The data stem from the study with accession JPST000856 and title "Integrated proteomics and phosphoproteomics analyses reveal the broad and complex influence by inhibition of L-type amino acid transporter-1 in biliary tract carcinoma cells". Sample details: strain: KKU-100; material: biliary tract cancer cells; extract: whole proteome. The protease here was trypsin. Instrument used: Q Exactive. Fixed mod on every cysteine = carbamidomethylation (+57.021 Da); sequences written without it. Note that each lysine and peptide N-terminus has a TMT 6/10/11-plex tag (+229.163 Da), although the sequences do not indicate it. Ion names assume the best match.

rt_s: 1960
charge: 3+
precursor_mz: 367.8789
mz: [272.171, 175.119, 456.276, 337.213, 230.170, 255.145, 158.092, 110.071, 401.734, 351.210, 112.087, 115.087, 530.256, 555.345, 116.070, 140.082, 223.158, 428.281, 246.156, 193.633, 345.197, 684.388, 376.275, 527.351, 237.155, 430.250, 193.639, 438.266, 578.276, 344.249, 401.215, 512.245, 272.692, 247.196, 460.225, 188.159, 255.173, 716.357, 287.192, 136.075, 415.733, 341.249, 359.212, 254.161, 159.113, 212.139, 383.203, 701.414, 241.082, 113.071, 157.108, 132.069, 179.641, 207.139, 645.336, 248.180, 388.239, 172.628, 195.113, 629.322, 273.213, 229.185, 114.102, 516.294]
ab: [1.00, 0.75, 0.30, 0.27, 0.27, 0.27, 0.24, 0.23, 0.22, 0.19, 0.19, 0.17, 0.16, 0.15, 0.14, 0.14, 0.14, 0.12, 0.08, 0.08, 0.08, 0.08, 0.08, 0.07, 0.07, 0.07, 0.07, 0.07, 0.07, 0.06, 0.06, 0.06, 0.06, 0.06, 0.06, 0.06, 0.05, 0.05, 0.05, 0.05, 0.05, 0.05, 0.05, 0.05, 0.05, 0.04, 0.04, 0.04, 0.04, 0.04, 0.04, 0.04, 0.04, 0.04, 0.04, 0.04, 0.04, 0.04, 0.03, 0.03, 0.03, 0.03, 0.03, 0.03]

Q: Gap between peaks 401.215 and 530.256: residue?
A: Peak-to-peak difference 129.041; matches glutamate (E), residue mass 129.043.

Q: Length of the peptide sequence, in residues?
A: 7 residues.

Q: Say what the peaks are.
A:
| m/z | ion |
|---|---|
| 175.119 | y1 +R |
| 272.171 | y2 +P |
| 401.215 | y3 +E |
| 530.256 | y4 +E |
| 629.322 | y5 +V |
| 716.357 | y6 +S |
| 193.639 | b1^2+ +R |
| 237.155 | b2^2+ +S |
| 701.414 | b4 +VE |
| 351.210 | b4^2+ |
| 415.733 | b5^2+ +E |
| 157.108 | y1-H2O |
| 158.092 | y1-NH3 |
| 254.161 | y2-H2O |
| 255.145 | y2-NH3 |
| 383.203 | y3-H2O |
| 512.245 | y4-H2O |
| 456.276 | b2-NH3 |
| 555.345 | b3-NH3 |
| 684.388 | b4-NH3 |
| 112.087 | Imm-R-NH3 |
| 230.170 | tag ion |

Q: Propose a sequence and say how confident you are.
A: RSVEEPR
Chance of being right: 0.99

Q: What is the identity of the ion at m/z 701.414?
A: m/z 701.414, ion b4, the first 4 residues (RSVE), charge 1+.

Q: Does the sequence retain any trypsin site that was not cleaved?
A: 1, C-terminal to R1.